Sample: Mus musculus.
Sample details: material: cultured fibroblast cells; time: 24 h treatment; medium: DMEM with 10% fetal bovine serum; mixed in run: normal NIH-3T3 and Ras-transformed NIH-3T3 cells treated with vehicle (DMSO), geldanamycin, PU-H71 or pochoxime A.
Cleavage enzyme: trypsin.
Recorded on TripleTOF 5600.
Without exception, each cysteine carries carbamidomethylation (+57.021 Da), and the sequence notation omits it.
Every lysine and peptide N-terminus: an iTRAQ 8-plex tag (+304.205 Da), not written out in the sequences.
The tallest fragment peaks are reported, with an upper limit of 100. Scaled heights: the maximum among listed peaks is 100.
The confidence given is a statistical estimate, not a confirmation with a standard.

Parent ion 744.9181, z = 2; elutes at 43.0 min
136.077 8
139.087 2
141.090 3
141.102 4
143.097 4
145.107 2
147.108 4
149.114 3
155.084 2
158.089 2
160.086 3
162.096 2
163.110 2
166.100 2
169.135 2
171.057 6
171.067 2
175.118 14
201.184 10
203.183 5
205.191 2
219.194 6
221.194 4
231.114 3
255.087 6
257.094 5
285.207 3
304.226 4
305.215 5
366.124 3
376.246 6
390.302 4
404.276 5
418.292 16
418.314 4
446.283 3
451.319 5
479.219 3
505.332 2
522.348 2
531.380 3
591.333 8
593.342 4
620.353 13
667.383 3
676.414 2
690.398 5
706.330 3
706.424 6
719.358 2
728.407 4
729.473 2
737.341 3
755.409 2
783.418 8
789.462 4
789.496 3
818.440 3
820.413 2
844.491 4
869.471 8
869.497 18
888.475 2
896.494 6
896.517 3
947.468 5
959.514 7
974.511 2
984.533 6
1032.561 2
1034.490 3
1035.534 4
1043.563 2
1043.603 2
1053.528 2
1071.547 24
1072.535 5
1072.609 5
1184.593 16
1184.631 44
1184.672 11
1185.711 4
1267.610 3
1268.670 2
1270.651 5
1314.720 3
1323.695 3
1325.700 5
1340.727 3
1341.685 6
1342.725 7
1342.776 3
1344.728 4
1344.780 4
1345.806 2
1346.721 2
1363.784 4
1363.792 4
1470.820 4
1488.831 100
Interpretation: LSDYLFTVAR
Confidence in the match: 99%
Modifications: only the fixed ones | Chemical formula: C62[13C]7H109N16[15N]O19 | Theoretical neutral mass: 1487.8291 Da | Error: -5.0 ppm | Explained intensity: 40% | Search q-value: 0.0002 | Protein: Corrinoid adenosyltransferase MMAB (Mmab, Q9D273) | Location: 210-219
Marked peaks: Imm-Y 136.077; y1 175.118; tag ion 305.215; a1 390.302; b1 418.292; b2 505.332; y5 593.342; b3 620.353; y6 706.424; b4 783.418; y7 869.497; b5 896.494; y8 984.533; b6 1043.563; y9-H2O 1053.528; y9 1071.547; b9 1314.720; precursor 1488.831